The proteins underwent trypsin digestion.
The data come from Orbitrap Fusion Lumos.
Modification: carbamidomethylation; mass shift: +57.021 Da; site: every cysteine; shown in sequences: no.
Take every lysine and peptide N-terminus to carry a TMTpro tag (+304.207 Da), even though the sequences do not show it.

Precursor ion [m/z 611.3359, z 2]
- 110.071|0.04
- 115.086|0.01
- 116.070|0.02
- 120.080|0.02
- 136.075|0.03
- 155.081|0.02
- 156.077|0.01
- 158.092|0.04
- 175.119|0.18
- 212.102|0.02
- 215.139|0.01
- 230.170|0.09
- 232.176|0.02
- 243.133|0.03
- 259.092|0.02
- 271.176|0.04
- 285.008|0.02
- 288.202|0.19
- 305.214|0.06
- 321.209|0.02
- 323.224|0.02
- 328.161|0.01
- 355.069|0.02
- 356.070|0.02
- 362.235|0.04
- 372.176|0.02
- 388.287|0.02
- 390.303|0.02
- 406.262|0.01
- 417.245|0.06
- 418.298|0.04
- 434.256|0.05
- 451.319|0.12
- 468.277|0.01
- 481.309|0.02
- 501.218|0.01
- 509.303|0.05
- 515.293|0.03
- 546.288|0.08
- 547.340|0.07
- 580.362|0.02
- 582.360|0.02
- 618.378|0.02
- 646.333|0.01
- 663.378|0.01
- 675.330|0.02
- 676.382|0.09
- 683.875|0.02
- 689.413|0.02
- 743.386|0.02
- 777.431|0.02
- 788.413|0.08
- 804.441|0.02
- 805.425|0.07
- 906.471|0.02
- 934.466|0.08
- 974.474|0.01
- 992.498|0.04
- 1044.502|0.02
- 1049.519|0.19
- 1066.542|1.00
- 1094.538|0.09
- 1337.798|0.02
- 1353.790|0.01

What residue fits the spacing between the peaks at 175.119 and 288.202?
The peaks are 113.083 apart, matching leucine or isoleucine (L/I) with residue mass 113.084.

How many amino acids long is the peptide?
Peptide length = 7 residues.

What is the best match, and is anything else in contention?
1) ELEEELR, 0.99

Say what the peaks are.
y1	175.119
y2	288.202
y3	417.245
y4	546.288
y5	675.330
y6	788.413
b1	434.256
b2	547.340
b3	676.382
b4	805.425
b5	934.466
y1-NH3	158.092
y2-NH3	271.176
a1	406.262
a4	777.431
a5	906.471
int. LEE	372.176
int. LEEE	501.218
whole tag	305.214

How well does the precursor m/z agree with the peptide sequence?
The mass error is -0.1 ppm, as the calculated m/z is 611.3359.

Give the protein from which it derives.
C-Jun-amino-terminal kinase-interacting protein 4 (Spag9, Q58A65), residues 468 to 474.

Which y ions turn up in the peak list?
y1, y2, y3, y4, y5 and y6.

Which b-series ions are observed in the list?
b1, b2, b3, b4 and b5.